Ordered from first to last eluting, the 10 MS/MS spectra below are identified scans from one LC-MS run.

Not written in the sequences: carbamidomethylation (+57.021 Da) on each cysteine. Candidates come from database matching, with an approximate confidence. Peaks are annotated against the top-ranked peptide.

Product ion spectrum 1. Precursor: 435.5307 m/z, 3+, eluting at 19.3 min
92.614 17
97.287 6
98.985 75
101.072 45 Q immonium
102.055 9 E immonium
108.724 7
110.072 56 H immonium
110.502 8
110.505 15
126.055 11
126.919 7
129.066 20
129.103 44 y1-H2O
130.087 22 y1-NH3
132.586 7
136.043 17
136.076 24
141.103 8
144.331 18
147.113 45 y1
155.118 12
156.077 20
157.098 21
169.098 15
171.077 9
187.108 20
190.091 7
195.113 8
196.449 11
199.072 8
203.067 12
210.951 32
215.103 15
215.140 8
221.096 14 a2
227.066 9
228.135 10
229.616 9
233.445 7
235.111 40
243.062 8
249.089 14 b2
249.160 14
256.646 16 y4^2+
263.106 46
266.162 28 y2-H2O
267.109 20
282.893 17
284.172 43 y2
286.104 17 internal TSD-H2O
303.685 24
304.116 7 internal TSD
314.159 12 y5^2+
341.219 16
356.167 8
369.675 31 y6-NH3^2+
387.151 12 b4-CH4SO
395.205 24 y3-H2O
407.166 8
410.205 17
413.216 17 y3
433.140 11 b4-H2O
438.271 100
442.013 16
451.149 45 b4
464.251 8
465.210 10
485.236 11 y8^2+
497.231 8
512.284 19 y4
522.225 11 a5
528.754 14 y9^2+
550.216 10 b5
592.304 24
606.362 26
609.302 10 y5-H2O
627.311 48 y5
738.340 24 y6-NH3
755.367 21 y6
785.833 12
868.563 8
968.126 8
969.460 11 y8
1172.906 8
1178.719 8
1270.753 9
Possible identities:
1. M[Oxidation]TSDVQDVEHK, probability 99%
Theoretical neutral mass: 1303.5714 Da | Matched intensity: 42% | Residues whose order the peaks leave open: M1-T2

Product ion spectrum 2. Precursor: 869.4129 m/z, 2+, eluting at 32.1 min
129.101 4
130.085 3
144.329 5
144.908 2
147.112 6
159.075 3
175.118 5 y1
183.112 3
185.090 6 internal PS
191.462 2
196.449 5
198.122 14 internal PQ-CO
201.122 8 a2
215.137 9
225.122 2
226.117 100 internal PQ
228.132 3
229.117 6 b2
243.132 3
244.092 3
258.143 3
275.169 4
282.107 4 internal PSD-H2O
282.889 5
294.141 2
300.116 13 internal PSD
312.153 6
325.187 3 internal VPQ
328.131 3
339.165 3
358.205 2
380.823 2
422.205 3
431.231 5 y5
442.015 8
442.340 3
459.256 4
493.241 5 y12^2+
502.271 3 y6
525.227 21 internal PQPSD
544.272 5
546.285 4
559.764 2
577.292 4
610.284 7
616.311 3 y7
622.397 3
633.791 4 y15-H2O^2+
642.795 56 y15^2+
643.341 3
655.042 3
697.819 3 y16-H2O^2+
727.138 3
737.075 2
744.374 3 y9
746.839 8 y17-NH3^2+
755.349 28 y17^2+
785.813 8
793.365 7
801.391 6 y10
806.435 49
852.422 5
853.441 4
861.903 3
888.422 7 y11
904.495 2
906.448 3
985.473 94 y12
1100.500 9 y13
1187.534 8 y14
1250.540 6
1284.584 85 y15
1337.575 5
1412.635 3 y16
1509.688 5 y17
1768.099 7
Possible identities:
1. EVPQPSDPSGGANAAAGGR, probability 99%
Theoretical neutral mass: 1736.8078 Da | Matched intensity: 69% | Residues whose order the peaks leave open: E1-V2, G11-A12, A15-G18

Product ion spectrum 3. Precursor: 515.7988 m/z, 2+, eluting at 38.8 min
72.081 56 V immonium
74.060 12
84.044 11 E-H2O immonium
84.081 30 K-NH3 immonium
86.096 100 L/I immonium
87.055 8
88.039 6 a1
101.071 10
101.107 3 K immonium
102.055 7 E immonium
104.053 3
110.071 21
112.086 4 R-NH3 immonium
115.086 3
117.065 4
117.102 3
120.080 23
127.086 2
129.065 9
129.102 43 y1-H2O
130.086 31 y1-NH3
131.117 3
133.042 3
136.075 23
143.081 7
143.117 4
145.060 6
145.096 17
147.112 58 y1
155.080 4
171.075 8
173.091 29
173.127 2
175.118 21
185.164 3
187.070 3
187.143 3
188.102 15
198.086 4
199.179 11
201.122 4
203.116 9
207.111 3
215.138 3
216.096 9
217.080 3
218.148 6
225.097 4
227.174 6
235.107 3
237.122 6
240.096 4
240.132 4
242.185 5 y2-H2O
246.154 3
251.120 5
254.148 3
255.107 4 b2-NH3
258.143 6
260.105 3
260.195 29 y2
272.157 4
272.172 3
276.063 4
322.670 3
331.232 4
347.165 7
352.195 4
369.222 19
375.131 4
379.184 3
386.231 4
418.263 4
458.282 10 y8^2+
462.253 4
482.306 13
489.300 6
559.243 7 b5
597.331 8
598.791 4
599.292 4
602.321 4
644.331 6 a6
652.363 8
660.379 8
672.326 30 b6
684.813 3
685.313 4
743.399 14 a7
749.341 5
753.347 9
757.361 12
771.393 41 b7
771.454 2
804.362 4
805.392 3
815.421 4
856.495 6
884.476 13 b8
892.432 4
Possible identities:
1. DRAESLVLK, probability 99%
Theoretical neutral mass: 1029.5819 Da | Matched intensity: 49% | Residues whose order the peaks leave open: R2-S5
Probably co-isolated: TAVCDIPPR (2+, m/z 514.76): b2 173.091, y1 175.118, b3 272.157, y2 272.172, y3 369.222, y4 482.306, y5 597.331, y6 757.361

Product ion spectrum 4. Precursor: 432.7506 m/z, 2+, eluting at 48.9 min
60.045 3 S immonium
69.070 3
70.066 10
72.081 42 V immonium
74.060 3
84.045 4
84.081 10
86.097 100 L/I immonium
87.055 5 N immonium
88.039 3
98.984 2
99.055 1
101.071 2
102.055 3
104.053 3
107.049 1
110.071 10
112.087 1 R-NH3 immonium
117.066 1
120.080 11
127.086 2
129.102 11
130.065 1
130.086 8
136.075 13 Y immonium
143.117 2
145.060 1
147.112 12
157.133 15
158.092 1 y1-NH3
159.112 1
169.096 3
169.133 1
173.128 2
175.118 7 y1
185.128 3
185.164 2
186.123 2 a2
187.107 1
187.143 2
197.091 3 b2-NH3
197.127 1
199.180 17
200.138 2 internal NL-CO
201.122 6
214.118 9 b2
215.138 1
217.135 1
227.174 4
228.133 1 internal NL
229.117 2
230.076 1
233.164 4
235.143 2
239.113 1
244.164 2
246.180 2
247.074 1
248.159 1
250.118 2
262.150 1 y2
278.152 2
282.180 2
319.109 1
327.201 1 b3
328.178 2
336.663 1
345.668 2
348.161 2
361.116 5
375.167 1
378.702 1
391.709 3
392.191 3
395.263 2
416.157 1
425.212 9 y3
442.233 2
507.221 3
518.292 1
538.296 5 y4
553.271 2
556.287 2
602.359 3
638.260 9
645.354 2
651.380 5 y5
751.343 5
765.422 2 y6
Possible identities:
1. VNLIYSR, probability 99%
Theoretical neutral mass: 863.4865 Da | Matched intensity: 47% | Residues whose order the peaks leave open: none
Probably co-isolated: ILMDNMK (2+, m/z 432.72): y1 147.112, b2 227.174, y2 278.152, y3 392.191, y4 507.221, y5 638.260, y6 751.343

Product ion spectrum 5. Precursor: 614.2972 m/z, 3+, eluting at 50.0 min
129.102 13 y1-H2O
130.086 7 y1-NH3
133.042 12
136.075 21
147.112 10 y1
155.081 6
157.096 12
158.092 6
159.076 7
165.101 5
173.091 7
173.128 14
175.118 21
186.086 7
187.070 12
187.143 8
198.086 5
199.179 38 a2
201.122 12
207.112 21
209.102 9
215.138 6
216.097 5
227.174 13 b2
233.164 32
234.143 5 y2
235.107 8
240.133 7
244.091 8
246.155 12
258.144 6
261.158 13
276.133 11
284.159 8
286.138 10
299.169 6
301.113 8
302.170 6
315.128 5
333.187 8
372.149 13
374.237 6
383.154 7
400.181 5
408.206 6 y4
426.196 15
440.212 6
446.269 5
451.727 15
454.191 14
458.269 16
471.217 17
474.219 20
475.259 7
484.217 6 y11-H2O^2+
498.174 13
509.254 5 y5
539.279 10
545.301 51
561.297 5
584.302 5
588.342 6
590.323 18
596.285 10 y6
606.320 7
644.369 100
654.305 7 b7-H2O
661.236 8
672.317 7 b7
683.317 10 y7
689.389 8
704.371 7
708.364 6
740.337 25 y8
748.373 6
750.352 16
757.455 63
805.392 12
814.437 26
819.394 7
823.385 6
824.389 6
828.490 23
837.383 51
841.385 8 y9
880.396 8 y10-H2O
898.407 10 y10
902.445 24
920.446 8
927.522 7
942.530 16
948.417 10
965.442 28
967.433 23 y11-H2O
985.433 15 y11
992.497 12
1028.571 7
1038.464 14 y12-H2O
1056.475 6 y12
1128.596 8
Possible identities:
1. LLDGEGSLASGTGSSTSSSK, probability 99%
Theoretical neutral mass: 1839.8698 Da | Matched intensity: 19% | Residues whose order the peaks leave open: D3-S7

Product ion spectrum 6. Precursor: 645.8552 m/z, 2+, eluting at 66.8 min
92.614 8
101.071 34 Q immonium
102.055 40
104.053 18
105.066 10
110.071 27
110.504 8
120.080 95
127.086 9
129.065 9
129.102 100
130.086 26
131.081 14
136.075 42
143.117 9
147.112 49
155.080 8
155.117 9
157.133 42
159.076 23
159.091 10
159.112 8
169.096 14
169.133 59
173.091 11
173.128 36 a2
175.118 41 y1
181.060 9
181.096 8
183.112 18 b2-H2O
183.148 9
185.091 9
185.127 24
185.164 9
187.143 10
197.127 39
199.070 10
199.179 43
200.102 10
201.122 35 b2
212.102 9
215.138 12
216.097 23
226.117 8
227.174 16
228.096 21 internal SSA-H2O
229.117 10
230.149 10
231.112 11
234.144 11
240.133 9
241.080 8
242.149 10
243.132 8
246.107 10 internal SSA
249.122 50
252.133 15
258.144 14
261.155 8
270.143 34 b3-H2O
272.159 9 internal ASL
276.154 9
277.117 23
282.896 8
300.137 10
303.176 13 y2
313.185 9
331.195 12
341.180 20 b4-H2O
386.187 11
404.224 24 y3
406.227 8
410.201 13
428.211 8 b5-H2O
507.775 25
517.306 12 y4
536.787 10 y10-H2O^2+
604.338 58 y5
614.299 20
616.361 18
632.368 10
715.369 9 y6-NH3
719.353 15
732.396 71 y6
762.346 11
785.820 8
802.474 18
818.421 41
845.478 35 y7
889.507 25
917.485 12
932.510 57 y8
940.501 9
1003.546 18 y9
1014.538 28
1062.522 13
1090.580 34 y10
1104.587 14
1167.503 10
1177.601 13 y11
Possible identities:
1. LSSASLQSLTQR, probability 99%
Theoretical neutral mass: 1289.6939 Da | Matched intensity: 30% | Residues whose order the peaks leave open: none

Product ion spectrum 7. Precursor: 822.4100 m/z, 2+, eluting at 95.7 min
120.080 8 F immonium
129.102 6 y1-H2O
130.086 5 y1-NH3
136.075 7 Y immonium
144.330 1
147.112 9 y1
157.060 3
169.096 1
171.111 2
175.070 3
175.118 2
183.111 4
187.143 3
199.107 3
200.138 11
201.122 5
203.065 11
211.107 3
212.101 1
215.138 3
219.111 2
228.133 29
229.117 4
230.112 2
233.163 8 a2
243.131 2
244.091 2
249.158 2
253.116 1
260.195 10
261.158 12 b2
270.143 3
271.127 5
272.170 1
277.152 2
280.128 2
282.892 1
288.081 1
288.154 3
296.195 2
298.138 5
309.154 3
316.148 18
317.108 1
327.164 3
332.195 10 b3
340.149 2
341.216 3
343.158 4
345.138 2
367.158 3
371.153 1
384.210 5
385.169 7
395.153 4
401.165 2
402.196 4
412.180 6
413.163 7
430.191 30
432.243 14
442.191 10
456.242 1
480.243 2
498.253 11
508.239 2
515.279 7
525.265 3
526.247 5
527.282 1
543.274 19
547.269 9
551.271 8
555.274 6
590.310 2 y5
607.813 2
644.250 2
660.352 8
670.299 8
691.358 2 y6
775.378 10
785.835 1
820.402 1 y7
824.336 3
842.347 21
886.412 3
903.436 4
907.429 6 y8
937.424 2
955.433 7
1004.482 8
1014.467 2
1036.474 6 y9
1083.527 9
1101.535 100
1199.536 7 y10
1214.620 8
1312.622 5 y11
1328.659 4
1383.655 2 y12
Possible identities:
1. LFALYESETSQEVK, probability 90%
Theoretical neutral mass: 1642.8090 Da | Matched intensity: 15% | Residues whose order the peaks leave open: L1-F2, S10-V13

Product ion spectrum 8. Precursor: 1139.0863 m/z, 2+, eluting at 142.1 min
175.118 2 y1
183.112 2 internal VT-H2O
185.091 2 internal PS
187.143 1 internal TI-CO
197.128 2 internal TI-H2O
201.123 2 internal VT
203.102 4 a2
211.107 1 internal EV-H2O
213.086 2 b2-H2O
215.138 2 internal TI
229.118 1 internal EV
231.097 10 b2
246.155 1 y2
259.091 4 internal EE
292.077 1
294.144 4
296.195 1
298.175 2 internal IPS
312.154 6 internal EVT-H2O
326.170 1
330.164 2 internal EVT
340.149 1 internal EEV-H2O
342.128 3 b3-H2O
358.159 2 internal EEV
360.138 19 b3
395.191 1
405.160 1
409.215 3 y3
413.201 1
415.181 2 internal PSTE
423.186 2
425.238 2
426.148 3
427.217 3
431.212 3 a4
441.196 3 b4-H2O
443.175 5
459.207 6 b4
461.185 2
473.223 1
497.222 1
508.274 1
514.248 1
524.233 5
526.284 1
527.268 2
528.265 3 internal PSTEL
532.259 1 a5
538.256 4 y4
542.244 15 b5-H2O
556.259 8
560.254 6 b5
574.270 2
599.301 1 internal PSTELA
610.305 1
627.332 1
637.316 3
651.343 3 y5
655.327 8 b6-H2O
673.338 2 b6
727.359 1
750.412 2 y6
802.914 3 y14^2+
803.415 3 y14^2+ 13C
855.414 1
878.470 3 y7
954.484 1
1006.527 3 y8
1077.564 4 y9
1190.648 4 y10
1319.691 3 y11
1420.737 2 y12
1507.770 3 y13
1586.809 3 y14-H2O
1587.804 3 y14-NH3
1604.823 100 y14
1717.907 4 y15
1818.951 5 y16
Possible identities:
1. TEEVTIPSTELAQQVIEYAR, probability 99%
Theoretical neutral mass: 2276.1536 Da | Matched intensity: 82% | Residues whose order the peaks leave open: T1-E2

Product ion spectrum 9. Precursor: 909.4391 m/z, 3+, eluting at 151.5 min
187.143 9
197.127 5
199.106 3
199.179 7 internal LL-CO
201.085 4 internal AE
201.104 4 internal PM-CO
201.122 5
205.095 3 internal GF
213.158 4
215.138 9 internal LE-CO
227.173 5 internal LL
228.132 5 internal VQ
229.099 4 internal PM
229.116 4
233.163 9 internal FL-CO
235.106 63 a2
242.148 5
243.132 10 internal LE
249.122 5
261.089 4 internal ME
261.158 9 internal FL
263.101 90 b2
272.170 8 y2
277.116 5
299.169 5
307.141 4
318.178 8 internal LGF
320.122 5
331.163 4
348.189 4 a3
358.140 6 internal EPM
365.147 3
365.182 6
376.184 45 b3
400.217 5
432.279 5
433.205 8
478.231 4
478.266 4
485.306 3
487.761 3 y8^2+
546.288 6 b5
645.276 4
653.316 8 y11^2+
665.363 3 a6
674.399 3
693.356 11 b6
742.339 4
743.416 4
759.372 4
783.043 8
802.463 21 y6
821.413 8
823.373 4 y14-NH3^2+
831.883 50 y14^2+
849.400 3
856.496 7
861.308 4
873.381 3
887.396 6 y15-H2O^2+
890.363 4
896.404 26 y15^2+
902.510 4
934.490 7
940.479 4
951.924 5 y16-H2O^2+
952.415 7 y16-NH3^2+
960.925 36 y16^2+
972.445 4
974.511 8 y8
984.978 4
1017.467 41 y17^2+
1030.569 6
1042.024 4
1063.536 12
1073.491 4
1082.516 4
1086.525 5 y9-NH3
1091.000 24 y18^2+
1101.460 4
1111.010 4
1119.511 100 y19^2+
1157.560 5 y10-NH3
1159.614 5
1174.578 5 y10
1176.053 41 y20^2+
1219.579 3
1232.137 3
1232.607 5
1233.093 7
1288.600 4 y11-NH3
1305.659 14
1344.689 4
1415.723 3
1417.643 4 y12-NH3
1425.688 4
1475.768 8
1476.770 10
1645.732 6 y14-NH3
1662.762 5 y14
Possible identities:
1. DFLLGFLEEPMEMAEGDVQFRPR, probability 99%
Theoretical neutral mass: 2725.2880 Da | Matched intensity: 72% | Residues whose order the peaks leave open: D1-F2, P10-E12, A14-E15, G16-D17, V18-R21, P22-R23

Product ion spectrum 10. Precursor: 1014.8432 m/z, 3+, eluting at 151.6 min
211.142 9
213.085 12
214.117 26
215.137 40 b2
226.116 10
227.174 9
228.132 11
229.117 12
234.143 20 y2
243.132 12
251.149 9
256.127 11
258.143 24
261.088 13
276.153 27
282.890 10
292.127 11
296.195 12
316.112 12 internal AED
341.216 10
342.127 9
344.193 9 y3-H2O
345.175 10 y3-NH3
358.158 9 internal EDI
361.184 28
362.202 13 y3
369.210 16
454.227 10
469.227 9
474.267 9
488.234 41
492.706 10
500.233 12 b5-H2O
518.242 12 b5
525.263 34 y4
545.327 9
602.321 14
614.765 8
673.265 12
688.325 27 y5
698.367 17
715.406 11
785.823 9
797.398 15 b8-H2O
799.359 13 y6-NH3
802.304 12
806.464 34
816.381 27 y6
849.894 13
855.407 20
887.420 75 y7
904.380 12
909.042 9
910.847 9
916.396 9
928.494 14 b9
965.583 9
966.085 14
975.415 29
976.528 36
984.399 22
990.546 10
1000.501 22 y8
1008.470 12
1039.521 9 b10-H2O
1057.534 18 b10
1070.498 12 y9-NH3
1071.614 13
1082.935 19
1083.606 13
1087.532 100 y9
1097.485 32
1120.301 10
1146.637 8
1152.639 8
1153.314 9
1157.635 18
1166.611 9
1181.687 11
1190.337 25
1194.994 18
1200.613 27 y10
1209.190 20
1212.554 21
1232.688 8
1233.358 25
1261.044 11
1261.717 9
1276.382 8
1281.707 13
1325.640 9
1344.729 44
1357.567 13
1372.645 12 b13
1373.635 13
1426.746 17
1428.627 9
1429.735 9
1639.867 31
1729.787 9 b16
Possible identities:
1. TLESSPSLLEAEDIEDLISLAQYYQSK, probability 99%
Theoretical neutral mass: 3041.4969 Da | Matched intensity: 33% | Residues whose order the peaks leave open: T1-L2, E3-S5, P6-L9, A11-D13, I14-D16, S26-K27

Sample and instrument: Sample: Sparus aurata. Conditions of this sample: material: skin mucus; treatment: hypoxia. Peptides were generated by digestion with trypsin. Instrument used: Q Exactive.